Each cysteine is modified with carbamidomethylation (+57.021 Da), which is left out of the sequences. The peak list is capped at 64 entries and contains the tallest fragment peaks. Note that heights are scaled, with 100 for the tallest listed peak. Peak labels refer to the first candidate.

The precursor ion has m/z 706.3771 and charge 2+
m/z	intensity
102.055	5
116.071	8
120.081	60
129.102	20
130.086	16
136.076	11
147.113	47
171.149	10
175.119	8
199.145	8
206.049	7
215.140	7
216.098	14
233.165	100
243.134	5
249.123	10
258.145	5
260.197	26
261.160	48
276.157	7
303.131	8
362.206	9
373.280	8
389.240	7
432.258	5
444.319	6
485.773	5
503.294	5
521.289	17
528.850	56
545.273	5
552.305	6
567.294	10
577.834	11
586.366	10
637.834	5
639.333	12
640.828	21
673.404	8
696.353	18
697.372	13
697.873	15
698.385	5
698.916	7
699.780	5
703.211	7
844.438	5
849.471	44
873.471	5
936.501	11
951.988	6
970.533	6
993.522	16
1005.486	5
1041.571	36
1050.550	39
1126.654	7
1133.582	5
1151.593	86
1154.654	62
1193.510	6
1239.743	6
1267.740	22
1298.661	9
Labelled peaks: 147.113 y1, 276.157 y2, 389.240 y3, 552.305 y4, 639.333 y5, 849.471 y7, 936.501 y8, 993.522 y9, 1050.550 y10, 1151.593 y11, 1298.661 y12, 261.160 b2, 362.206 b3, 129.102 y1-H2O, 130.086 y1-NH3, 258.145 y2-H2O, 1133.582 y11-H2O, 567.294 y11-H2O(2+), 640.828 y12-H2O(2+), 545.273 b6-H2O, 233.165 a2, 697.372 p-H2O(2+), 697.873 p-NH3(2+), 215.140 LE-CO internal, 216.098 TGG internal, 243.134 LE internal, 249.123 FT internal, 303.131 TGGS internal, 102.055 E immonium, 120.081 F immonium, 136.076 Y immonium
Proposed sequence: IFTGGSPLSYLEK
Confidence: confident, 99%
Mods: none | Formula: C66H102N14O20 | Explained intensity: 62% | Bonds covered: 11 of 12 | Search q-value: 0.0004 | Protein: Phycobiliprotein ApcE (apcE, Q55544) | Residues the ladder does not order: P7-L8

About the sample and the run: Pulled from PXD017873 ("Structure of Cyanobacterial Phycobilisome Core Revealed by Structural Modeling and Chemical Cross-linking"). Derived from Synechocystis sp. PCC 6803 substr. GT-S. Experimental condition: treatment: BS3 chemical cross-linking. For digestion, trypsin was used. The spectra were recorded on Q Exactive HF.